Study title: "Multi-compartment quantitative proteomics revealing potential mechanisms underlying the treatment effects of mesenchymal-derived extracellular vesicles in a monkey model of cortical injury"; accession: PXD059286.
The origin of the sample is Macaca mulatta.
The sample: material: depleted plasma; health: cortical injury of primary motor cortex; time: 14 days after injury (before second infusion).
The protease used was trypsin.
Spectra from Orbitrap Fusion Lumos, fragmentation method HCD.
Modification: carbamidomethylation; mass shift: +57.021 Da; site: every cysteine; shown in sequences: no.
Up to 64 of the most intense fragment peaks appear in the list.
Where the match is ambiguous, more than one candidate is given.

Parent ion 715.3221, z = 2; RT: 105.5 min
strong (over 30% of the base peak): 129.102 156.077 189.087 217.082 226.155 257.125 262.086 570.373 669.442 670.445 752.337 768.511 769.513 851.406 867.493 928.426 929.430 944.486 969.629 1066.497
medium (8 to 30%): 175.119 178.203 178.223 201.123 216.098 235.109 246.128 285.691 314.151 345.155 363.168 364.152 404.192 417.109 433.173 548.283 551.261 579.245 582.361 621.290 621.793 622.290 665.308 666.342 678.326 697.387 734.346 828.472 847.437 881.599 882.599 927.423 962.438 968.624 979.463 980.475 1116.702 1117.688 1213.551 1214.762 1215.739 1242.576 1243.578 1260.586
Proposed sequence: SEFSQVSNFFTH
Confidence: 0.99
Elemental formula: C65H88N16O21 | Calculated monoisotopic mass: 1428.6310 Da | Backbone bonds with an ion: 10 of 11 | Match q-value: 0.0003
What each peak is: 217.082 is b_2; 752.337 is y_6; 851.406 is y_7; 1066.497 is y_9; 189.087 is a_2; 257.125 is y_2; 156.077 is y_1; 404.192 is y_3; 364.152 is b_3; 962.438 is y_8-NH3; 979.463 is y_8; 579.245 is b_5; 551.261 is y_4; 345.155 is int(FSQ-H2O); 363.168 is int(FSQ); 665.308 is y_5; 433.173 is b_4-H2O